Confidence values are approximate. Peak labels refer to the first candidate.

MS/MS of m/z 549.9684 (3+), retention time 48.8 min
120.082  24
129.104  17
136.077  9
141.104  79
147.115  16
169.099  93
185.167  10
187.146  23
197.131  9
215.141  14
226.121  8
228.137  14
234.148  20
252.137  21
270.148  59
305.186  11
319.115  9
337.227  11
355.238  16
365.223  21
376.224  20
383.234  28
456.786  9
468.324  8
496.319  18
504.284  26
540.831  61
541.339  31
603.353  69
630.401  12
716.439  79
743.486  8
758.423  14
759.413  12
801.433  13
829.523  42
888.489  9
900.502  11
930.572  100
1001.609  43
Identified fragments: 120.082 [imm(F)] | 129.104 [y1-H2O] | 136.077 [imm(Y)] | 147.115 [y1] | 187.146 [a2] | 197.131 [b2-H2O] | 215.141 [b2] | 801.433 [y6] | 900.502 [y7]
Putative peptide: ITEQYLVFIHEQK
ID confidence: probable
Also possible: none close
Modifications: none; Formula: C77H118N18O22; Calculated mass: 1646.8668 Da; Error: +10.0 ppm; Share of listed intensity explained: 13%; Backbone bonds with an ion: 4 of 12; Order not shown by the fragments: I1-T2, E3-L6, F8-Q12

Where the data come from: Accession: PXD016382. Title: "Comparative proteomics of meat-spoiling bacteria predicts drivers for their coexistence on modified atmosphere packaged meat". Conditions of this sample: material: bacterial cells; medium: meat simulation medium; time: exponential growth phase. The proteins were cleaved with trypsin. Instrument: Q Exactive HF-X, HCD.